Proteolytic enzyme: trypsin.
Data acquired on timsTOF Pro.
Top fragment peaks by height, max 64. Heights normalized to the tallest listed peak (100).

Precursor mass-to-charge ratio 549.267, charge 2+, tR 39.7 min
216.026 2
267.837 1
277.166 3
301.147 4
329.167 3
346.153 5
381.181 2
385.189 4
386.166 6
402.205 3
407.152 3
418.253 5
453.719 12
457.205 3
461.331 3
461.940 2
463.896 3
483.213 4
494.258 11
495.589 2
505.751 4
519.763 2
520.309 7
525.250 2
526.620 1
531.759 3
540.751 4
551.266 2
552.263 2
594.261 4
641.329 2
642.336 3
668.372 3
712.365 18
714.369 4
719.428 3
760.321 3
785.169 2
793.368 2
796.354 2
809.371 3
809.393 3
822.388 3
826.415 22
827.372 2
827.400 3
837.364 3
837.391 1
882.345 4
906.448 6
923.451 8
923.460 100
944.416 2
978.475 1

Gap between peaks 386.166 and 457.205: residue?
It works out to 71.039, which fits alanine (A) (residue mass 71.037).

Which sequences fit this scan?
SSPNAFFAEK
Chance of being right: 99%

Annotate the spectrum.
494.258 y4+ | 641.329 y5+ | 712.365 y6+ | 826.415 y7+ | 923.460 y8+ | 505.751 y9++ | 386.166 b4+ | 457.205 b5+ | 822.388 b8+ | 809.393 y7-NH3+ | 453.719 y8-NH3++ | 540.751 parent-NH3++

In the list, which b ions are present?
b4, b5 and b8.

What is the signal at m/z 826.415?
The ion y7+ gives the peak at m/z 826.415; it corresponds to the last 7 residues (NAFFAEK), charge 1+.